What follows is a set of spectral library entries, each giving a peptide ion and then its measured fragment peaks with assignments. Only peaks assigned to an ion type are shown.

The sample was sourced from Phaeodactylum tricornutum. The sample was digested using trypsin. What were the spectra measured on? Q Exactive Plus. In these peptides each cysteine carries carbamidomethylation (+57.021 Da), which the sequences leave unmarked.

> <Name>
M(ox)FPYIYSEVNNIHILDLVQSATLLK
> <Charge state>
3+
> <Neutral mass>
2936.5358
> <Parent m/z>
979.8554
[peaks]
215.138 <4> (internal TL)
228.133 <4> (internal NI)
233.127 <36> (internal PY-28)
260.195 <8> (y2)
261.122 <50> (internal PY)
267.115 <100> (a2)
295.110 <20> (b2)
328.161 <5> (b3-64)
341.218 <4> (internal LVQ)
374.205 <20> (internal PYI)
392.162 <4> (b3)
474.326 <3> (y4)
632.392 <3> (y6)
743.417 <4> (y7-17)
760.453 <8> (y7)
859.512 <4> (y8)
972.600 <11> (y9)
1054.084 <4> (y19^2+)
1087.627 <9> (y10)
1135.616 <11> (y20^2+)
1136.113 <21> (y20^2+ isotope)
1200.716 <18> (y11)
1313.791 <13> (y12)
1450.855 <19> (y13)
//
Probability: 0.99

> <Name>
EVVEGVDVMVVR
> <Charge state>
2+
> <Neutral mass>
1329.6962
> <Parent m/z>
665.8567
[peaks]
102.055 <38> (a1)
175.118 <77> (y1)
201.122 <100> (a2)
229.117 <69> (b2)
603.363 <30> (y5)
718.387 <26> (y6)
874.477 <55> (y8)
1003.520 <40> (y9)
1102.579 <28> (y10)
//
Probability: 0.99

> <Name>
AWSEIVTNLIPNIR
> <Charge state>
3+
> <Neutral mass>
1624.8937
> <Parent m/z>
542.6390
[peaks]
159.091 <4> (imm. W)
175.118 <20> (y1)
189.086 <2> (internal SE-28)
212.102 <12> (internal PN)
216.097 <4> (internal TN)
217.080 <10> (internal SE)
230.128 <6> (a2)
250.151 <5> (y4^2+)
258.123 <10> (b2)
325.184 <4> (internal IPN)
329.182 <3> (internal TNL)
330.165 <4> (internal SEI)
402.248 <3> (y3)
456.185 <4> (b4-18)
474.195 <5> (b4)
482.271 <12> (y4-17)
499.297 <100> (y4)
612.382 <15> (y5)
940.553 <5> (y8)
//
Probability: 0.99